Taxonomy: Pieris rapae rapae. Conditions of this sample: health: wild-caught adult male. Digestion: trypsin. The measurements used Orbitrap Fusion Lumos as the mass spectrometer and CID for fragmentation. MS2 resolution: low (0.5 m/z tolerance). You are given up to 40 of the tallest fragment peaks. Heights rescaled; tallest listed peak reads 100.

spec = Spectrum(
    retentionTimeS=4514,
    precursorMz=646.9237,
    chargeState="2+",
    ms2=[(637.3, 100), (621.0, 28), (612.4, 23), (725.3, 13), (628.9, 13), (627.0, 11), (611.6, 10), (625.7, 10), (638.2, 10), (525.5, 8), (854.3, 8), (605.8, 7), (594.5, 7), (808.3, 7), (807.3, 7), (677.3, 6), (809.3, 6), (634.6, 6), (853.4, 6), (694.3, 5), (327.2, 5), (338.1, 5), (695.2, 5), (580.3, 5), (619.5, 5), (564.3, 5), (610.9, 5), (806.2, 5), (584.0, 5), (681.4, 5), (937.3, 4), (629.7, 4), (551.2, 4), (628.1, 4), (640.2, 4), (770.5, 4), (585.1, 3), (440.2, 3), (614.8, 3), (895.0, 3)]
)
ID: AAALLKLPINIR
Chance of being right: 90%
Mods: none; Molecular formula: C60H109N17O14; Mass error: -0.9 ppm; Backbone bonds with an ion: 5 of 11; Observed mass: 1291.833 Da; Residues whose order the peaks leave open: A2-L4, P8-R12
Interpreted peaks:
* 612.4 = y5
* 725.3 = y6
* 611.6 = y11(2+)
* 853.4 = y7
* 327.2 = b4
* 681.4 = b7
* 440.2 = b5